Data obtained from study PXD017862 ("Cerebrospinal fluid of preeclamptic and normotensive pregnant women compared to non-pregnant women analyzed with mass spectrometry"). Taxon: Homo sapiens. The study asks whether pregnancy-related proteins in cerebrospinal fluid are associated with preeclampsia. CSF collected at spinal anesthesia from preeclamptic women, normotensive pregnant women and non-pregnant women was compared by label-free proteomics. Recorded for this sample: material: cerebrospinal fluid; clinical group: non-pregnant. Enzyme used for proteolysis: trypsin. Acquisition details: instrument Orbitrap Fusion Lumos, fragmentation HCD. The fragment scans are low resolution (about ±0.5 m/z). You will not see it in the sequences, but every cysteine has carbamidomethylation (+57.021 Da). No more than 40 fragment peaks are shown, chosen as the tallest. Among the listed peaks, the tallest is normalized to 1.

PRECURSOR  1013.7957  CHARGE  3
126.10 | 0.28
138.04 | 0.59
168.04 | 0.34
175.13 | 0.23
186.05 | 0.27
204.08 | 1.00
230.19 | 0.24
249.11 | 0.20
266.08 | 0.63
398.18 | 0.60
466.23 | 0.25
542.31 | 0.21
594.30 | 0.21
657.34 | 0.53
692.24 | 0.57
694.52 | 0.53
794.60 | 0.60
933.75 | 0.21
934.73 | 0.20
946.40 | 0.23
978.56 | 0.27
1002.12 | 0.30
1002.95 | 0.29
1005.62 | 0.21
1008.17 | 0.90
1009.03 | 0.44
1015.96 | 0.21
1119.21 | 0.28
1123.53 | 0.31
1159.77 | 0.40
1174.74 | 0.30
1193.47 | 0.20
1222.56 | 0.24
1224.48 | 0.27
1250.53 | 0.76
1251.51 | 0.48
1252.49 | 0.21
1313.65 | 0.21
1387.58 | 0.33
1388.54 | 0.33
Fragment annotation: none
Peptide matches: unassigned